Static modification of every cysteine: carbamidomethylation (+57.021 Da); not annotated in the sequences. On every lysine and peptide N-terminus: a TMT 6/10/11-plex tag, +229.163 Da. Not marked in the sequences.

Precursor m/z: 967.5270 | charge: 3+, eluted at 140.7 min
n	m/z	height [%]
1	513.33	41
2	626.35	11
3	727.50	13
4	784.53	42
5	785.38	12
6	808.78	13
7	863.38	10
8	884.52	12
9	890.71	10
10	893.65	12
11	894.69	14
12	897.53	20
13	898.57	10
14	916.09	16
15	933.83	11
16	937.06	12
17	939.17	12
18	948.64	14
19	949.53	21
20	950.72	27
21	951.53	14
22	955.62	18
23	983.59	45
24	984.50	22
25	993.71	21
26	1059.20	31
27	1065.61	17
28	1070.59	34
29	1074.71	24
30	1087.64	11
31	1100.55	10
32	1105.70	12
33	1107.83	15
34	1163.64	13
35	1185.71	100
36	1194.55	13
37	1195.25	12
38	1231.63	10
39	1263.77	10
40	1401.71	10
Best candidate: GPLQTASVSPSM[Oxidation]PFSASLLGTLPIGAR
Conf.: fairly high
Chemical formula: C126[13C]4H215N32[15N]O39S
Precursor error: -3.0 ppm
Bond coverage: 9 of 26
Source protein: Zinc finger CCCH domain-containing protein 7A (ZC3H7A, Q8IWR0)
Species: Homo sapiens
Stretches of unproven order: G1-S7, P10-M12, P13-L18, P23-R27
Peak assignments:
m/z 513.33: y5
m/z 626.35: y6
m/z 727.50: y7
m/z 784.53: y8
m/z 785.38: y8 isotope
m/z 884.52: b7
m/z 893.65: b16-H2O^2+
m/z 897.53: y9
m/z 898.57: y9 isotope
m/z 916.09: y18^2+
m/z 937.06: b17-H2O^2+
m/z 955.62: a8
m/z 983.59: b8
m/z 984.50: b8 isotope
m/z 993.71: b18-H2O^2+ or y10-NH3
m/z 1059.20: b19^2+
m/z 1070.59: b9
m/z 1087.64: b20^2+
m/z 1185.71: b22-H2O^2+
m/z 1401.71: b12

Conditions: Organism of origin: Homo sapiens. Recorded for this sample: fraction: 5. Digest: trypsin. Measured on Orbitrap Fusion Lumos (CID). Expect fragment mass errors of up to 0.5 m/z.